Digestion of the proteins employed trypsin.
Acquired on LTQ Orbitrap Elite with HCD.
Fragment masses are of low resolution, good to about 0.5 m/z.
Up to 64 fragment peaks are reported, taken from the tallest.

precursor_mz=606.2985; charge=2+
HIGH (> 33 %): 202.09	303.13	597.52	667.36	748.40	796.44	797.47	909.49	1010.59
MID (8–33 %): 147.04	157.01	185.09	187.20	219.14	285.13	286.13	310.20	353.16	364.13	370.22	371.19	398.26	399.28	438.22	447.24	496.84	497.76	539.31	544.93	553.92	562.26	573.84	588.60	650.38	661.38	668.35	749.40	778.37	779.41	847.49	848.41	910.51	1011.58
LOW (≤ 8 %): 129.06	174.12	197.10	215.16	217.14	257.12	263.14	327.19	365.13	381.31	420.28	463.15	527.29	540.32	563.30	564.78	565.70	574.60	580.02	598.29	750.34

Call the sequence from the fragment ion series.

The precursor ion (m/z 606.2985, charge 2+) has a neutral mass of 1210.582 Da.

y series, read from the C-terminus, starting from water plus a proton (19.018):
y1 147.04: +128.02 = K/Q
y2 310.20: +163.16 = Y
y3 438.22: +128.02 = K/Q
y4 539.31: +101.09 = T
y5 667.36: +128.05 = K/Q
y6 796.44: +129.08 = E
y7 909.49: +113.05 = L/I
y8 1010.59: +101.10 = T
From the last y ion to the intact peptide (MH+): 201.00 = possibly N + S (order not shown)

Stepping through the b ions from the N-terminus, beginning from a proton (1.007):
b2 202.09: +201.08 = possibly N + S (order not shown)
b3 303.13: +101.04 = T

Together the steps give [gap 201.08]TLE(K/Q)T(K/Q)Y(K/Q), with each open stretch written as its mass. Read L as L or I.

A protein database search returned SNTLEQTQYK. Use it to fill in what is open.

SN weighs 201.075, for the gap of 201.08.
The peptide's calculated mass is 1210.583 Da.

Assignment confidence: 99%
Peaks accounted for:
y6	796.44
y7	909.49
b2	202.09
y8	1010.59
p-H2O^2	597.52
y6 iso1	797.47
b3	303.13
y5	667.36
b3-H2O	285.13
y4	539.31
y8 iso1	1011.58
y7 iso1	910.51
y2	310.20
y9-H2O^2	553.92
b4-H2O	398.26
y1	147.04
y6-H2O	778.37
y5-NH3	650.38
y5 iso1	668.35
b2-NH3	185.09
y3	438.22
a2	174.12
y4 iso1	540.32
y1-H2O	129.06
b5-H2O	527.29
y3-H2O	420.28